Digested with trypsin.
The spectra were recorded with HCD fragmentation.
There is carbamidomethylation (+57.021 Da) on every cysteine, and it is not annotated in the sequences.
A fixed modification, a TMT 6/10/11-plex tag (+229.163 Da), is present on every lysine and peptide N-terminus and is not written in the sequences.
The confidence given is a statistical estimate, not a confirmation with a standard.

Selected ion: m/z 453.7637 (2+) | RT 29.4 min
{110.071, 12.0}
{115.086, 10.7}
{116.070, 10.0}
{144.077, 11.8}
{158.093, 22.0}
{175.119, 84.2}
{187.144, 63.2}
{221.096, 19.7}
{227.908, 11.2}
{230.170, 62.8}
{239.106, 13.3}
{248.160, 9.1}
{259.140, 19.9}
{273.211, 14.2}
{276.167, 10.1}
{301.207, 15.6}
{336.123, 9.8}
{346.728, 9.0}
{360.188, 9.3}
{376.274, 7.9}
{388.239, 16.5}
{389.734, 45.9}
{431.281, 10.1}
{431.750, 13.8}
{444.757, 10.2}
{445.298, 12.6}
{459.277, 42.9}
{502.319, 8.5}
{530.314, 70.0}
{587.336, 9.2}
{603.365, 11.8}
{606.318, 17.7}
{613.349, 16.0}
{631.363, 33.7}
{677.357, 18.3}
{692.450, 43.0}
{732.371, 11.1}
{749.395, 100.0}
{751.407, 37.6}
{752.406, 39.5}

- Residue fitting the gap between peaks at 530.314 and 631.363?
  The difference is 101.049, which corresponds to threonine (T), residue mass 101.048.

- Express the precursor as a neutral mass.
  Applying (m/z − 1.00728) × 2 yields 905.513 Da.

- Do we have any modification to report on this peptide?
  No, none to report.

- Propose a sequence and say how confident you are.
  ASAATTR (secure)

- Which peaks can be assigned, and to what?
  y1 at 175.12; y2 at 276.17; y6 at 606.32; b1 at 301.21; b2 at 388.24; b3 at 459.28; b4 at 530.31; b5 at 631.36; y1-NH3 at 158.09; y2-NH3 at 259.14; y3-NH3 at 360.19; b5-H2O at 613.35; a1 at 273.21; a3 at 431.28; a4 at 502.32; a5 at 603.37; parent-H2O^2+ at 444.76; whole tag at 230.17

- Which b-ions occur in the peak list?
  b1, b2, b3, b4 and b5.

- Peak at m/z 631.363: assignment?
  That's b5 at m/z 631.363, in other words the first 5 residues (ASAAT), charge 1+.

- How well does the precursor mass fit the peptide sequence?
  Since the calculated m/z is 453.7639, the error works out to -0.5 ppm.

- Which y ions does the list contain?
  y1, y2 and y6.